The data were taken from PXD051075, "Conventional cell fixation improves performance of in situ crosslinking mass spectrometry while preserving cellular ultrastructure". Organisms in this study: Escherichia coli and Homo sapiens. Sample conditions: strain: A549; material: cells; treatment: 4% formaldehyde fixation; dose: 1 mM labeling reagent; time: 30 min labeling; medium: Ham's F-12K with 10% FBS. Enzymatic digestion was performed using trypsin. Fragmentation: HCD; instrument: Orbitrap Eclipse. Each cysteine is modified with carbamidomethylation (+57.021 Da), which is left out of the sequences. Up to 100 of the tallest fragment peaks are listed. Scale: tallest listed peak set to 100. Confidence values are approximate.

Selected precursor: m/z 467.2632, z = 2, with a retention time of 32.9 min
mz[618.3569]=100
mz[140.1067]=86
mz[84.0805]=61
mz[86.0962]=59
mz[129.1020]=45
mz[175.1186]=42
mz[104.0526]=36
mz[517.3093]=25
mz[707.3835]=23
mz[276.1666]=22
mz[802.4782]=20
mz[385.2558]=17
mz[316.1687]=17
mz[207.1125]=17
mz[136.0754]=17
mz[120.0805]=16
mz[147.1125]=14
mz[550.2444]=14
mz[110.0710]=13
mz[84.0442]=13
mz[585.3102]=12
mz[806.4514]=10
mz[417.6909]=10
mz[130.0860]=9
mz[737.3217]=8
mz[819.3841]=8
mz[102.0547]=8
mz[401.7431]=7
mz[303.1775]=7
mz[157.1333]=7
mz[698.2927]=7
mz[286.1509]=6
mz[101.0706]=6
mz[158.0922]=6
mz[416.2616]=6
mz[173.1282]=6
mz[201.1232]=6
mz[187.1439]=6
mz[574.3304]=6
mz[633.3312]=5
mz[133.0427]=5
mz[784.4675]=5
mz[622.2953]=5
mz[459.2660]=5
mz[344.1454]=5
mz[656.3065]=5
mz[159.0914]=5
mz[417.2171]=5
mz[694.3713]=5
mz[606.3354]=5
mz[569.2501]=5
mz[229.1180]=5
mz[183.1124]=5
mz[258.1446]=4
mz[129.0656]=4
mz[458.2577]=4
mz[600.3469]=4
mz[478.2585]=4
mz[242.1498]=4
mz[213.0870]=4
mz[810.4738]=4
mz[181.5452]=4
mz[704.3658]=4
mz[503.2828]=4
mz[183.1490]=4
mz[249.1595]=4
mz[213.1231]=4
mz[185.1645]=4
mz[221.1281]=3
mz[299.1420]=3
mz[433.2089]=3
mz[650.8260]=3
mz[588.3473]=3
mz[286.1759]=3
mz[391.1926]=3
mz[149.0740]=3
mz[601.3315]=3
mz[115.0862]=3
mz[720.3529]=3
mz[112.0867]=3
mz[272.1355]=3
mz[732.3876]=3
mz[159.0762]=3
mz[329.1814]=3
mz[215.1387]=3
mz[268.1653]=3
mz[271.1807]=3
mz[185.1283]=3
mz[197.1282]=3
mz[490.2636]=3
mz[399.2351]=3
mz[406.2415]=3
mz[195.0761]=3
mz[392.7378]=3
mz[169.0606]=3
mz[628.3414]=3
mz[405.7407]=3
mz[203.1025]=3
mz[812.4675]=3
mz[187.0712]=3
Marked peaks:
ion	m/z
immonium Q-NH3	84.04
immonium L/I	86.10
immonium Q	101.07
immonium M	104.05
immonium R-NH3	112.09
y1-NH3	158.09
y1	175.12
y2-NH3	286.15
b2-NH3	299.14
y2	303.18
b2	316.17
y6-H2O^2+	392.74
y3-NH3	399.24
y6^2+	401.74
y3	416.26
b3	417.22
precursor-H2O^2+	458.26
y4	517.31
y5-H2O	600.35
y5-NH3	601.33
y5	618.36
y6-H2O	784.47
y6	802.48
Matches:
* MK(prop)TTIQR [fairly confident]
Modified residues: propionylation on K2 | Calculated mass: 932.5113 Da | Explained intensity: 38% | Bonds covered: 6 of 6 | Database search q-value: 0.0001 | Protein match: ATP-dependent 6-phosphofructokinase, platelet type (PFKP, Q01813) | Residues: 626-632 | Organism: Homo sapiens | Neutral mass: 932.512 Da